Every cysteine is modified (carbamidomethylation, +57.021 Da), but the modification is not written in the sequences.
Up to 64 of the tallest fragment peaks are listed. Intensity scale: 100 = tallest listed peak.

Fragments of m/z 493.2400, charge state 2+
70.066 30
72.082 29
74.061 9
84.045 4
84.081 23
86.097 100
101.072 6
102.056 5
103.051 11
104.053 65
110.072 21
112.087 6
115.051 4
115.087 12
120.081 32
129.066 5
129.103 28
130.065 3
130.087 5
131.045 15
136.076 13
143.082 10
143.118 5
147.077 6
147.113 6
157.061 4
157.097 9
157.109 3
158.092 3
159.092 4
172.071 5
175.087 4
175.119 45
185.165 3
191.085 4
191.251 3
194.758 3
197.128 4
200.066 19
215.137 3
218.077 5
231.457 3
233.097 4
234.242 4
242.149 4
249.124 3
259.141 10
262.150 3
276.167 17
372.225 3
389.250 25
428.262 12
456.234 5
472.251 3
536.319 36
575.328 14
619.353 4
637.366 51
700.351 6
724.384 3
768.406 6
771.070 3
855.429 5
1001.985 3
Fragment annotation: Imm-T at 74.061, Imm-L/I at 86.097, a1 at 103.051, Imm-M at 104.053, Imm-R-NH3 at 112.087, Imm-F at 120.081, b1 at 131.045, y1-H2O at 157.109, y1-NH3 at 158.092, y1 at 175.119, LT-H2O internal at 197.128, b2-H2O at 200.066, LT internal at 215.137, b2 at 218.077, MT internal at 233.097, TF internal at 249.124, y2-NH3 at 259.141, y2 at 276.167, y3-NH3 at 372.225, y3 at 389.250, y4 at 536.319, y5-H2O at 619.353, y5 at 637.366, y6 at 768.406
Call: (carb)-SSMTFLTR
Reliability: 99%
Modifications: carbamylation on the N-terminus
Calculated monoisotopic mass: 984.4699 Da
Mass error: -4.5 ppm
Source protein: RNA-splicing ligase RtcB homolog (RTCB, Q9Y3I0)
Residues: 322-329
Organism: Homo sapiens
Order not fixed by the main ion series: none

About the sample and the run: Taxonomy: Homo sapiens. Cleavage enzyme: trypsin. Ions fragmented via HCD.